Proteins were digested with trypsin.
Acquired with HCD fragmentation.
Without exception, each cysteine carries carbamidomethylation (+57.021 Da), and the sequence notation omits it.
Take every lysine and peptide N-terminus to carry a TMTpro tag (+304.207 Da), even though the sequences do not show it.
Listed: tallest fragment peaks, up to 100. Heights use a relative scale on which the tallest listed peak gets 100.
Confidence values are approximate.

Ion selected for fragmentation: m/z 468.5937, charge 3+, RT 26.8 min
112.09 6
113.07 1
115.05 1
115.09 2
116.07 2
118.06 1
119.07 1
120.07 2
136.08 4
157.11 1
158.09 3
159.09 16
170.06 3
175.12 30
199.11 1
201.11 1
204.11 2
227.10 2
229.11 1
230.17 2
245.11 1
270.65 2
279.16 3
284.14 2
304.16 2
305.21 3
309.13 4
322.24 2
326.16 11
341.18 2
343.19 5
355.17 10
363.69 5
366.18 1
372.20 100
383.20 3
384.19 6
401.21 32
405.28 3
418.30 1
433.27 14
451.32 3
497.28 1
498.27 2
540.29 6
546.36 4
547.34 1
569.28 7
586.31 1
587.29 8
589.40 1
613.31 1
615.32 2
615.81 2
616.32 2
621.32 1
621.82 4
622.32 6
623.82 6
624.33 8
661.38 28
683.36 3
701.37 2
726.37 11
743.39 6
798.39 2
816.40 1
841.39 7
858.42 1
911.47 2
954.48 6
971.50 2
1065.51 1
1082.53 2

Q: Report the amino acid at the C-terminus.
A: Arginine, i.e. R.

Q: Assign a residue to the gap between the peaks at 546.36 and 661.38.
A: Gap: 115.02 | Match: aspartate (D) | Residue mass: 115.03

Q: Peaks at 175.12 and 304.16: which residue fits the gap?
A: A gap of 129.04 fits glutamate (E), residue mass 129.04.

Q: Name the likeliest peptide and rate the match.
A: QLDWRPER
P(correct): 99%

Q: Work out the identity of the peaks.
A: {"y1": 175.12, "y2": 304.16, "y3": 401.21, "y3^2": 201.11, "y4^2": 279.16, "y5": 743.39, "y5^2": 372.20, "y6": 858.42, "y7": 971.50, "b1": 433.27, "b2": 546.36, "b3": 661.38, "y1-H2O": 157.11, "y1-NH3": 158.09, "y3-H2O": 383.20, "y3-NH3": 384.19, "y4-NH3": 540.29, "y4-NH3^2": 270.65, "y5-NH3": 726.37, "y5-NH3^2": 363.69, "y6-NH3": 841.39, "y7-NH3": 954.48, "a1": 405.28, "int(PE-CO)": 199.11, "int(PE)": 227.10, "int(WR)": 343.19, "int(WRPE)": 569.28, "imm(R-NH3)": 112.09, "imm(W)": 159.09, "intact tag": 305.21}

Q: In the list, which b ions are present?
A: b1, b2 and b3.